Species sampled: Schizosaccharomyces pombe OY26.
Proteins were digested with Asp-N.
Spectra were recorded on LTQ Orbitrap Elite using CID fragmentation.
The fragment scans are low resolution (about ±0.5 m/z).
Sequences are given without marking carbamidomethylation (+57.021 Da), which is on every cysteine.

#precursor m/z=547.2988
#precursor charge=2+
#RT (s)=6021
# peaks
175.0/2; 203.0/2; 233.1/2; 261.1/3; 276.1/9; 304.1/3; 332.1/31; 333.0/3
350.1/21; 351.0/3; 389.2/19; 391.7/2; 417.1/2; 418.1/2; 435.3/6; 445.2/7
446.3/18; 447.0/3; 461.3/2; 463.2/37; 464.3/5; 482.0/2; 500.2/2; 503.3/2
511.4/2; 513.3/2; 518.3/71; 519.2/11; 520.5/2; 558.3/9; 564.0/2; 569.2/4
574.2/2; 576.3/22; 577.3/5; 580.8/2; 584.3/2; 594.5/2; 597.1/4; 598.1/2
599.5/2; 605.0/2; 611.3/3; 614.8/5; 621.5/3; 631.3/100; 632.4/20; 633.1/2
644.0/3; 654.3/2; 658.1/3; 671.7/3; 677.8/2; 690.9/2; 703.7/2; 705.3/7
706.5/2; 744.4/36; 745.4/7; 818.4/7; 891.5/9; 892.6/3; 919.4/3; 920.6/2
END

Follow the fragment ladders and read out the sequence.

The precursor's neutral mass is 1092.583 Da, given m/z 547.2988 and charge 2+.

Series: y; read from: C-terminus; start: water plus a proton (19.018):
y2 276.1: +257.1 = a gap (could be A + W, or C(+57.02) + P, or E + K/Q, or R + T, in either order)
y3 389.2: +113.1 = L/I
y4 518.3: +129.1 = E
y5 631.3: +113.0 = L/I
y6 744.4: +113.1 = L/I
y7 891.5: +147.1 = F
Final y -> MH+: 202.1 = a gap (could be A + M, or D + S, or T + T, in either order)

b-ion ladder, read starting at the N-terminus, from a single proton (1.007):
b ion 350.1: +349.1 = a gap (could be W + Y, in either order)
b ion 463.2: +113.1 = L/I
b ion 576.3: +113.1 = L/I
b ion 705.3: +129.0 = E
b ion 818.4: +113.1 = L/I
b ion 919.4: +101.0 = T
From the last b ion to the whole peptide (MH+ - H2O): 156.2 = R

These steps get as far as <gap 202.1>FLLELTR, leaving the gaps open. Mass does not tell L from I, so L stands for either.

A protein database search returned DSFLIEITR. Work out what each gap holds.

202.1: DS, 202.059 by calculation
Whole peptide: calculated 1092.582 Da, measured 1092.583.

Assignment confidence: almost certain
Peak labels: 276.1: y2, 332.1: b3-H2O, 350.1: b3, 351.0: b3 M+1, 389.2: y3, 445.2: b4-H2O, 446.3: y7^2, 463.2: b4, 464.3: b4 M+1, 518.3: y4, 519.2: y4 M+1, 558.3: b5-H2O, 576.3: b5, 577.3: b5 M+1, 631.3: y5, 632.4: y5 M+1, 705.3: b6, 706.5: b6 M+1, 744.4: y6, 745.4: y6 M+1, 818.4: b7, 891.5: y7, 892.6: y7 M+1, 919.4: b8